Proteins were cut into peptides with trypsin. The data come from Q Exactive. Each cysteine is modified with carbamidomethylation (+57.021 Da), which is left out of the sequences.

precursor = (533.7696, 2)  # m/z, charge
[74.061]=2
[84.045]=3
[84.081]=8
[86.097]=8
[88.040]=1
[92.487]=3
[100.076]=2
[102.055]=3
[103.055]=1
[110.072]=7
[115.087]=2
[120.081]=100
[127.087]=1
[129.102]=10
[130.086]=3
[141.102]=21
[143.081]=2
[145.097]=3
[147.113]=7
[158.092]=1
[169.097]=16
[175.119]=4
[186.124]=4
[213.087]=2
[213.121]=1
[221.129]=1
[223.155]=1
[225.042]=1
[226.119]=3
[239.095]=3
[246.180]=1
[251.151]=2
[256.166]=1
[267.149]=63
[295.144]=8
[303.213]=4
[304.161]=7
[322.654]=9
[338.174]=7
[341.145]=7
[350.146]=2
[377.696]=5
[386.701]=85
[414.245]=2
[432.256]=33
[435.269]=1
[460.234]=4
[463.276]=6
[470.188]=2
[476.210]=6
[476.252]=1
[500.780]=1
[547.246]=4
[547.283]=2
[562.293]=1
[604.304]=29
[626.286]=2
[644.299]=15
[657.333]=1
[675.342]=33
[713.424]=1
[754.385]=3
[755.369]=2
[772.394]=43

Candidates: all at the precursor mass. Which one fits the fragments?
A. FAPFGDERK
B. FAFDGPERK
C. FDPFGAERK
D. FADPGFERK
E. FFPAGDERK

FFPAGDERK, candidate E. Matches (b and y ions) = 6 for A, 4 for B, 4 for C, 4 for D and 11 for E.

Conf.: 99%
Labelled peaks: 147.113: y1, 303.213: y2, 432.256: y3, 547.283: y4, 604.304: y5, 675.342: y6, 338.174: y6++, 772.394: y7, 386.701: y7++, 460.234: y8++, 295.144: b2, 129.102: y1-H2O, 130.086: y1-NH3, 414.245: y3-H2O, 657.333: y6-H2O, 754.385: y7-H2O, 755.369: y7-NH3, 377.696: y7-H2O++, 267.149: a2, 141.102: int(PA-CO), 169.097: int(PA), 226.119: int(PAG), 341.145: int(PAGD), 470.188: int(PAGDE), 626.286: int(PAGDER), 84.045: imm. E-H2O, 84.081: imm. K-NH3, 88.040: imm. D, 102.055: imm. E, 120.081: imm. F